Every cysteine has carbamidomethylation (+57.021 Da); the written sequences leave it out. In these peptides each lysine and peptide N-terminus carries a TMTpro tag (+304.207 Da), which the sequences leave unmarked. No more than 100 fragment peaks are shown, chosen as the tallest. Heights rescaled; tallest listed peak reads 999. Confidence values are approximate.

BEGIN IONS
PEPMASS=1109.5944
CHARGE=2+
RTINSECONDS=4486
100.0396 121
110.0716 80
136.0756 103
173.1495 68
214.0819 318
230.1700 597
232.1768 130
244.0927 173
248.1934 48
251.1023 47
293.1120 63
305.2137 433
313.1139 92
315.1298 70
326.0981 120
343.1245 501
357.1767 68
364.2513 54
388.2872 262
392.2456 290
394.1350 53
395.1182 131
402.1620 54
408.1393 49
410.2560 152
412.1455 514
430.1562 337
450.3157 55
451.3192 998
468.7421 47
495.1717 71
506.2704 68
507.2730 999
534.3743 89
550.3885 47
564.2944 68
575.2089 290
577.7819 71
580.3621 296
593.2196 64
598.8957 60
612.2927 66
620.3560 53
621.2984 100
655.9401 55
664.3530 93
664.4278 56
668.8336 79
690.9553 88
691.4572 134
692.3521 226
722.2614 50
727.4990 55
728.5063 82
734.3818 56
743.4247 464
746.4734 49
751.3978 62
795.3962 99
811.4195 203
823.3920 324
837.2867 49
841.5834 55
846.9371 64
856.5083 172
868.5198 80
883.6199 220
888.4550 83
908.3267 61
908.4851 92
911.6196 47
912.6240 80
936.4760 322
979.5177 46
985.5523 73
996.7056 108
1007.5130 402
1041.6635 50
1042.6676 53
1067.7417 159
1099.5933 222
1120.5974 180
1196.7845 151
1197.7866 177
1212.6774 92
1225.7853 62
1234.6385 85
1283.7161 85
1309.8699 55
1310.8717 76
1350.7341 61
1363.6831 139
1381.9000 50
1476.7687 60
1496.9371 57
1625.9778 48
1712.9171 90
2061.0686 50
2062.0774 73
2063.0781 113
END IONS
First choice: SNGQMLAINEIYEK (confidence 90%)
Chemical formula: C85[13C]14H162N20[15N]4O30S; Error: -9.8 ppm; Share of listed intensity explained: 23%; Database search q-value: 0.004; Residues the ladder does not order: G3-L6
Annotation: 451.3192 -> y1; 743.4247 -> y3; 305.2137 -> intact tag; 580.3621 -> y2; 392.2456 -> b1; 1099.5933 -> y6; 856.5083 -> y4; 136.0756 -> immonium Y; 1212.6774 -> y7; 1712.9171 -> y12; 1283.7161 -> y8; 985.5523 -> y5; 357.1767 -> internal INE; 364.2513 -> a1

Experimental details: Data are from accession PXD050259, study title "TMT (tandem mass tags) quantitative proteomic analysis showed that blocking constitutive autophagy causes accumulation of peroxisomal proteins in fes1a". The sample was obtained from Arabidopsis thaliana. The sample: material: seedlings; medium: MS solid medium. Digested with trypsin. Mass spectrometer: Q Exactive HF. Fragmentation method: HCD.